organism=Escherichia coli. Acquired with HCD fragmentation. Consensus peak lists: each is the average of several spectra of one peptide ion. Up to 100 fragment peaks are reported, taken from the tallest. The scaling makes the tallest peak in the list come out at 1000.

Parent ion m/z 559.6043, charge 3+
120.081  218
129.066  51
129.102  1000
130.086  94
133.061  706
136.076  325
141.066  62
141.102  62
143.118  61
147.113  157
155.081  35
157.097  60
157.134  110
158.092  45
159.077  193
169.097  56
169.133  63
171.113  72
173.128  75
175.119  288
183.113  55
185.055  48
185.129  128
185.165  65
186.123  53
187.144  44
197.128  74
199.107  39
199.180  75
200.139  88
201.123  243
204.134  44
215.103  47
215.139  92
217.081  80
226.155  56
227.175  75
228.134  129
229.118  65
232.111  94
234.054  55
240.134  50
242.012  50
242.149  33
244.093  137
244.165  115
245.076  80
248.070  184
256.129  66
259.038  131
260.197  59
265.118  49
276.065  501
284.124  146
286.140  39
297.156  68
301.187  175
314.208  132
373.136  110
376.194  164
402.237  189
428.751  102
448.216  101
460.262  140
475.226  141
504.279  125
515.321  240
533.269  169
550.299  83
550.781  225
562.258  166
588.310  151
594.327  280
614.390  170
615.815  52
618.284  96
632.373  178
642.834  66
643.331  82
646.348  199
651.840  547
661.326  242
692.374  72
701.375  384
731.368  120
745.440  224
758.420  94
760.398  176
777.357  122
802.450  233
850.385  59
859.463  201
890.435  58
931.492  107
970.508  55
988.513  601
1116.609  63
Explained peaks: 147.113 y1 +K; 244.165 y2 +P; 301.187 y3 +G; 402.237 y4 +T; 515.321 y5 +L; 614.390 y6 +V; 802.450 y8 +GM; 931.492 y9 +E; 988.513 y10 +G; 1116.609 y11 +K; 594.327 y12++ +A; 651.840 y13++ +N(+0.98); 701.375 y14++ +V; 276.065 b2 +DC(+57.02); 129.102 y1-H2O; 130.086 y1-NH3; 226.155 y2-H2O; 970.508 y10-H2O; 550.299 y11-NH3++; 642.834 y13-H2O++; 643.331 y13-NH3++; 692.374 y14-H2O++; 248.070 a2; 244.093 int GEG; 256.129 int TGP; 286.140 int VN(+0.98)A; 314.208 int VLT
Peptide call: DC(+57.02)VN(+0.98)AKGEGMVLTGPK
Confidence in the match: 99%
Elemental formula: C69H117N19O25S2
Matched intensity: 42%
Cleavages seen: 13 of 15
Source protein: DNA-directed RNA polymerase subunit beta' (rpoC, P0A8T7)
Location: 516-531
Taxon: Escherichia coli